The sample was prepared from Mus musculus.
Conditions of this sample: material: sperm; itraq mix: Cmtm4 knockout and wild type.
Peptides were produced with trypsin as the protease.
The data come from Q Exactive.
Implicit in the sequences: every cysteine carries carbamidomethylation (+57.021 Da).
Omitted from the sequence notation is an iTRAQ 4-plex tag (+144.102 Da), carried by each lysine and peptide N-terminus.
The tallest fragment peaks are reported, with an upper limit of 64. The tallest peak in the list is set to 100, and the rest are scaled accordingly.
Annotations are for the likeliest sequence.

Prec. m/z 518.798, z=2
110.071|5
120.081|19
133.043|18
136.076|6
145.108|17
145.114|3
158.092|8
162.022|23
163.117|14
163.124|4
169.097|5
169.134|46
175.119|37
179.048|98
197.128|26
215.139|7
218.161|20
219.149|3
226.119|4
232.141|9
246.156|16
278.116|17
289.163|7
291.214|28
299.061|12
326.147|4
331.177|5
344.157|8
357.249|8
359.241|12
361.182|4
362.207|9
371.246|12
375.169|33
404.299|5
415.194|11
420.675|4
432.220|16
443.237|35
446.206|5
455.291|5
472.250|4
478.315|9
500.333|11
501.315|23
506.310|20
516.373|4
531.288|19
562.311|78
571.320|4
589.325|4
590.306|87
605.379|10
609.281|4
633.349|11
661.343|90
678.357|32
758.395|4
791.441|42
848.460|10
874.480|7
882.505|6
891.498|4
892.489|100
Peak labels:
175.119 y1
361.182 y3
432.220 y4
531.288 y5
678.357 y6
791.441 y7
246.156 b1
359.241 b2
506.310 b3
605.379 b4
158.092 y1-NH3
344.157 y3-NH3
415.194 y4-NH3
218.161 a1
478.315 a3
120.081 F immonium
145.108 whole tag
Possible sequences:
1. TLFVAGER	almost certain, 99%
Mods: only the fixed ones
Elemental formula: C44[13C]3H77N12[15N]O13
Matched intensity: 25%
Backbone bonds with an ion: 6 of 7
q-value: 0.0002
Protein match: Acyl-CoA synthetase short-chain family member 3, mitochondrial (Acss3, Q14DH7)
Species: Mus musculus